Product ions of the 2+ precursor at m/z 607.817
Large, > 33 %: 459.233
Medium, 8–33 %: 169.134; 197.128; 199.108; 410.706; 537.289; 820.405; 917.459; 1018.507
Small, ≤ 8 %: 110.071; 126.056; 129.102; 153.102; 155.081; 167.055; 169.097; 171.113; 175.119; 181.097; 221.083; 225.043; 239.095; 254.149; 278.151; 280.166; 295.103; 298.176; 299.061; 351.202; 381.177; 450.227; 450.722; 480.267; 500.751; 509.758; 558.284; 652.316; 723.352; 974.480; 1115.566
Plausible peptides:
1. VPTPPADGPHAR, 99%
Modifications: none
Monoisotopic mass: 1213.6204 Da
Backbone bonds with an ion: 9 of 11
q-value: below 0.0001
Species: Frankia alni
Precursor neutral mass: 1213.619 Da
Order not shown by the fragments: P9-A11
Fragment assignments:
110.071 H immonium
155.081 GP internal
169.097 PA internal
169.134 a2
171.113 PT-CO internal
175.119 y1
181.097 PT-H2O internal
197.128 b2
199.108 PT internal
280.166 b3-H2O
298.176 b3
381.177 PPAD internal
410.706 y8^2+
450.227 y9-H2O^2+
450.722 y9-NH3^2+
459.233 y9^2+
480.267 y4
500.751 y10-H2O^2+
509.758 y10^2+
537.289 y5
558.284 y11^2+
652.316 y6
723.352 y7
820.405 y8
917.459 y9
1018.507 y10
1115.566 y11

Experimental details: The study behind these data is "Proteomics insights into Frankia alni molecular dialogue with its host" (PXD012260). The sample was taken from Frankia alni ACN14a. Sample conditions: strain: ACN14a. Proteolytic enzyme: trypsin. The measurements were made on Q Exactive.